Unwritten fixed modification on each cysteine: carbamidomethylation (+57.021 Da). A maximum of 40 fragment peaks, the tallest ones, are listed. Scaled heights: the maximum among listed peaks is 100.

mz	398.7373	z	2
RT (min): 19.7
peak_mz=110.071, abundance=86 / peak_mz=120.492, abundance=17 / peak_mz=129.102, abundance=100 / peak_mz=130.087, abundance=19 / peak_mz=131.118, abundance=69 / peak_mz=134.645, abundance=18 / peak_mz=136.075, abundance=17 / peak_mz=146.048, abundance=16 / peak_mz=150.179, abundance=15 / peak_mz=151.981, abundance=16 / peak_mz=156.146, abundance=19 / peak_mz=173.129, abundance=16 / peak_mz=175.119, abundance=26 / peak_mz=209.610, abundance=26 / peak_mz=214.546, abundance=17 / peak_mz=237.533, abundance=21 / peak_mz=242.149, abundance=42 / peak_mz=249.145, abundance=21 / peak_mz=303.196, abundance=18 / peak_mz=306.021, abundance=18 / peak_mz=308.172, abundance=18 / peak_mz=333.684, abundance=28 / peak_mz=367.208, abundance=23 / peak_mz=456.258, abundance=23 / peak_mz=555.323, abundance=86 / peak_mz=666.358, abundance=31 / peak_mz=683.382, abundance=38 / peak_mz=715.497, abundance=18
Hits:
  LQVAHTK [95%]
Chemical formula: C35H61N11O10 | Mass error: -0.3 ppm | Source protein: TBC1 domain family member 4 (TBC1D4, O60343) | Species: Homo sapiens | Residues whose order the peaks leave open: A4-K7
Peak annotations: 129.102 = y1-H2O | 555.323 = y5 | 110.071 = imm(H) | 242.149 = b2 | 683.382 = y6 | 666.358 = y6-NH3 | 333.684 = y6-NH3++ | 367.208 = y3-H2O | 456.258 = y4 | 130.087 = y1-NH3 | 308.172 = internal-VAH

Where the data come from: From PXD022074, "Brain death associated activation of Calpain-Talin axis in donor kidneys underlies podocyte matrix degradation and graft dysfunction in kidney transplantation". The sample analysed here came from Homo sapiens. The sample: run type: fraction series; material: kidney cortex biopsy, pooled; fraction: gel slice 06. Digestion protease: trypsin. Spectra from Q Exactive HF.